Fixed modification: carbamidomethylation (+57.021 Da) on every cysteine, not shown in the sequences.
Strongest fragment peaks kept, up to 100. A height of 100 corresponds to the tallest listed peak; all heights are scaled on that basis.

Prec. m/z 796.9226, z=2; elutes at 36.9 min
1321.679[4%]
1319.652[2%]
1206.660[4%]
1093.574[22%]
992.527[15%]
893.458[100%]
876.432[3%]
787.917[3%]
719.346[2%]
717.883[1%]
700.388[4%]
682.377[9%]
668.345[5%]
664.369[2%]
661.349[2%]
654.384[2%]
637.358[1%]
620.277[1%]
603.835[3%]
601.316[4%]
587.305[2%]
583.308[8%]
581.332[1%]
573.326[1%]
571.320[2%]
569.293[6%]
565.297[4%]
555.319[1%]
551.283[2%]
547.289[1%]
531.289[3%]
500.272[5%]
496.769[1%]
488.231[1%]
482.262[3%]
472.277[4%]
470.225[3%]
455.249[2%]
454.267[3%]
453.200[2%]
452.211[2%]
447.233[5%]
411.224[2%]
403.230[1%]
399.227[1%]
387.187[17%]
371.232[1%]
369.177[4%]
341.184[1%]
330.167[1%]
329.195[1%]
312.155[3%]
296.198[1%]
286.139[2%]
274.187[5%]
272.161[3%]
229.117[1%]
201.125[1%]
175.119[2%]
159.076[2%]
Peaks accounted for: 159.076 is b2 | 175.119 is y1 | 201.125 is int. TV | 229.117 is int. LD | 272.161 is b3 | 274.187 is y2 | 286.139 is int. GLD | 312.155 is int. DLT-H2O | 330.167 is int. DLT | 369.177 is b4-H2O | 387.187 is b4 | 403.230 is y3 | 447.233 is y7²⁺ | 472.277 is a5 | 482.262 is b5-H2O | 496.769 is y8²⁺ | 500.272 is b5 | 531.289 is y4 | 547.289 is y9²⁺ | 573.326 is a6 | 583.308 is b6-H2O | 601.316 is b6 | 603.835 is y10²⁺ | 620.277 is int. PQHQE | 661.349 is y11²⁺ | 668.345 is y5 | 682.377 is b7-H2O | 700.388 is b7 | 717.883 is y12²⁺ | 719.346 is int. PQHQEV | 787.917 is prec-H2O²⁺ | 876.432 is y7-NH3 | 893.458 is y7 | 992.527 is y8 | 1093.574 is y9 | 1206.660 is y10 | 1319.652 is b12 | 1321.679 is y11
Possible peptides:
1. TGLDLTVPQHQEVR: 99%
Mods: none
Formula: C68H113N21O23
Calculated mass: 1591.8318 Da
Precursor error: -0.7 ppm
Share of listed intensity explained: 85%
Protein match: HCLS1-binding protein 3 (HS1BP3, Q53T59)
Protein positions: 18-31
Precursor neutral mass: 1591.831 Da
Residues whose order the peaks leave open: T1-G2, P8-Q9

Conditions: Sample from Homo sapiens. Fragmentation method: HCD.